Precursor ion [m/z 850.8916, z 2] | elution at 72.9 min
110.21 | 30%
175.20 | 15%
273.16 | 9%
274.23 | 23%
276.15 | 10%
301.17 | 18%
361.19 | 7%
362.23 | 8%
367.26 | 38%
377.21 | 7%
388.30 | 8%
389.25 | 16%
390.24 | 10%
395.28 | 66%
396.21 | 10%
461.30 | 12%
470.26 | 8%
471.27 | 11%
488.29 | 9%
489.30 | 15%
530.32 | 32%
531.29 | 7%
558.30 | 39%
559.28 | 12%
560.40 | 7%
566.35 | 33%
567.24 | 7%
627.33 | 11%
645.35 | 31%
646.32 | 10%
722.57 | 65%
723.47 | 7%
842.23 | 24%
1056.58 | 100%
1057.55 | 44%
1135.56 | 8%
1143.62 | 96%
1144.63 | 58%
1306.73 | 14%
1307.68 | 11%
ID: SGLHYSPMFDYEVR (99%)
Chemical formula: C77H109N19O23S
Calculated monoisotopic mass: 1699.7664 Da
Mass error: +1.3 ppm
Intensity explained: 84%
Precursor neutral mass: 1699.769 Da
Assigned peaks: y1 175.20; y2 274.23; y4 566.35; y8 1056.58; y9 1143.62; y10 1306.73; y11^2 722.57; b4 395.28; b5 558.30; b6 645.35; b10 1135.56; y7-H2O^2 471.27; b4-H2O 377.21; b6-H2O 627.33; a4 367.26; a5 530.32; parent-H2O^2 842.23; imm. H 110.21; b4 isotope 396.21; b5 isotope 559.28; y4 isotope 567.24; b6 isotope 646.32; y8 isotope 1057.55; y9 isotope 1144.63; y10 isotope 1307.68

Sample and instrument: Proteolytic enzyme: trypsin. Instrument: Orbitrap Fusion, HCD. Fragment masses are of low resolution, good to about 0.5 m/z.